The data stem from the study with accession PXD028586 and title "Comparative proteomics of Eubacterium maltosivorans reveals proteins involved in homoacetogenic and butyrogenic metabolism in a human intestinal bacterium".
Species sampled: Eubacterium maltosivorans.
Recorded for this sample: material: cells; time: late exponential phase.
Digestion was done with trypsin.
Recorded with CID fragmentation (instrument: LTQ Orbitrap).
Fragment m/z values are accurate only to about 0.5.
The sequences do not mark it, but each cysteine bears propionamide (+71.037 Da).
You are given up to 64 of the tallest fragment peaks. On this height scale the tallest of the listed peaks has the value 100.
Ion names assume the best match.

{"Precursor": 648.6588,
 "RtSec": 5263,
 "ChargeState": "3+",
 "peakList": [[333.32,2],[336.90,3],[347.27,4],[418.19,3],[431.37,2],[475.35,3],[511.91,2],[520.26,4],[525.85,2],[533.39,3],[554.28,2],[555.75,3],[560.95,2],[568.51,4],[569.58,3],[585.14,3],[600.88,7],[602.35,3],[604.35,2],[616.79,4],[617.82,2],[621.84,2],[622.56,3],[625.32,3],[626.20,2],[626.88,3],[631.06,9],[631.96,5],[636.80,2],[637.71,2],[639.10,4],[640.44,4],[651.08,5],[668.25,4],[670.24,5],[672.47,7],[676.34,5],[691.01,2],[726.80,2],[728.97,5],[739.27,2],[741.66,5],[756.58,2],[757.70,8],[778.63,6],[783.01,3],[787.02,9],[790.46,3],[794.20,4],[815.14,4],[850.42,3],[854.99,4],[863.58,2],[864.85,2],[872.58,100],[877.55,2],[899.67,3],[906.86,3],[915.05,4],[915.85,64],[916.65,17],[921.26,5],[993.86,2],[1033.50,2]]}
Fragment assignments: {"475.35": "y4", "872.58": "y15++", "915.85": "y16++"}
Best match: ISDDGLTYSFELKDNVK
Reliability: very strong, 99%
Modifications: none
Chemical formula: C86H134N20O31
Precursor error: +1.1 ppm
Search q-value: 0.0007
Source protein: ABC transporter substrate-binding protein (CPZ25_008150, A0A4P9C9G0)
Precursor neutral mass: 1942.955 Da
Stretches of unproven order: D3-K13, D14-K17